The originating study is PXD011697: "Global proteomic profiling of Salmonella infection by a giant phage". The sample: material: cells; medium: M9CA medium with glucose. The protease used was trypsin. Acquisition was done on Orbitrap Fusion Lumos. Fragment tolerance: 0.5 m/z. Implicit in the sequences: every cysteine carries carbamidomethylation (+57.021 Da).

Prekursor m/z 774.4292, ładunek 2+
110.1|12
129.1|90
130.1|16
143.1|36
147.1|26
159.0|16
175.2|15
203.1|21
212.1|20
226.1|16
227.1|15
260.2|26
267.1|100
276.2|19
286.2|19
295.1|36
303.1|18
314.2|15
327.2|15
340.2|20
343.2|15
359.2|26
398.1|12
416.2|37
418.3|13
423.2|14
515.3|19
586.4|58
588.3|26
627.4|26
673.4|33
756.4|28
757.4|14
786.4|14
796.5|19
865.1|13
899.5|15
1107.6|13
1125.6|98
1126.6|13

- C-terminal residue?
  Lysine [K].

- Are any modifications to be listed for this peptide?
  Yes - oxidation on M1.

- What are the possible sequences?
  M[Oxidation]FKPELLSPAGTLK [0.99]

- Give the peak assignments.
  {"267.1": "a2", "1125.6": "y11", "129.1": "y1-H2O", "586.4": "y6", "295.1": "b2", "673.4": "y7", "627.4": "y12++", "260.2": "y2", "147.1": "y1", "515.3": "y10++", "899.5": "y9", "343.2": "y3-H2O", "423.2": "b3", "786.4": "y8", "1126.6": "y11 isotope", "1107.6": "y11-H2O", "418.3": "y4"}

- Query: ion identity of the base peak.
  It is a2 at m/z 267.1: the first 2 residues (MF), charge 1+, minus CO.

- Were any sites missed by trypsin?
  No.